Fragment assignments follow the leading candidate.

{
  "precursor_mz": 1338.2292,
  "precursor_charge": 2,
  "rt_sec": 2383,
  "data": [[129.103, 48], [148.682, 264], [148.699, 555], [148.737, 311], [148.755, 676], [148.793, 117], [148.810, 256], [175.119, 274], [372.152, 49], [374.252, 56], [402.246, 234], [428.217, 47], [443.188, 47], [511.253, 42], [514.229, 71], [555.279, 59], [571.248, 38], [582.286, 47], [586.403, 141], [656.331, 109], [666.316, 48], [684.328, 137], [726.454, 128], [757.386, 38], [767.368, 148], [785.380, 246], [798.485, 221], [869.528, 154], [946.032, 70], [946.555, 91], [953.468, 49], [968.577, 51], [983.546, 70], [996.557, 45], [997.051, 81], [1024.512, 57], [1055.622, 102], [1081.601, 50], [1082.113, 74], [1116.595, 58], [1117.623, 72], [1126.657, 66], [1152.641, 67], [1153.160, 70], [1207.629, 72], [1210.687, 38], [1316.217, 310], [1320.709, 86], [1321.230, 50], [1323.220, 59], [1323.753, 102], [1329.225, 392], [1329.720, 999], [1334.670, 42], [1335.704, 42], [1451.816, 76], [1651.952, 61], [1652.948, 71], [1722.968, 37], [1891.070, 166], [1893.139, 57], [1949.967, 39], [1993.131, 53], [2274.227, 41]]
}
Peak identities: 175.119 y1+ | 372.152 b4+ | 374.252 y3+ | 443.188 b5+ | 514.229 b6+ | 555.279 internal PAASLD | 571.248 b7+ | 586.403 y5+ | 656.331 a8+ | 666.316 b8-H2O+ | 684.328 b8+ | 757.386 a9+ | 767.368 b9-H2O+ | 785.380 b9+ | 798.485 y7+ | 869.528 y8+ | 946.032 y19++ | 953.468 b11+ | 968.577 y9+ | 996.557 y20++ | 997.051 y20++ iso1 | 1024.512 b12+ | 1055.622 y10+ | 1081.601 y22++ | 1126.657 y11+ | 1152.641 y24++ | 1329.225 prec-H2O++ | 1329.720 prec-NH3++ | 1451.816 y14+ | 1651.952 y16+ | 1652.948 y16+ iso1 | 1722.968 y17+ | 1891.070 y19+
Suggested sequence: AGQDAAGLTPAASLDPLASVAPDLVAKR
Assignment confidence: 0.99
Modified residues: none; Formula: C116H195N33O39; Monoisotopic mass: 2674.4290 Da; Precursor mass error: +5.5 ppm; Explained intensity: 51%; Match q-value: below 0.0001; Neutral mass: 2674.444 Da

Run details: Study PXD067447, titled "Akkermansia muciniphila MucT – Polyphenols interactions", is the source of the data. Taxon: Akkermansia muciniphila ATCC BAA-835. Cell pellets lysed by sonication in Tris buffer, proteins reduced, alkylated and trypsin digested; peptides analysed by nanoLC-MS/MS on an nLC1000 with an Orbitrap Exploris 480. Sample details: strain: MucT (ATCC BAA-835); material: cells; medium: basal medium; treatment: vehicle control; time: 21 h. For digestion, trypsin was used. Instrument: Orbitrap Exploris 480, HCD.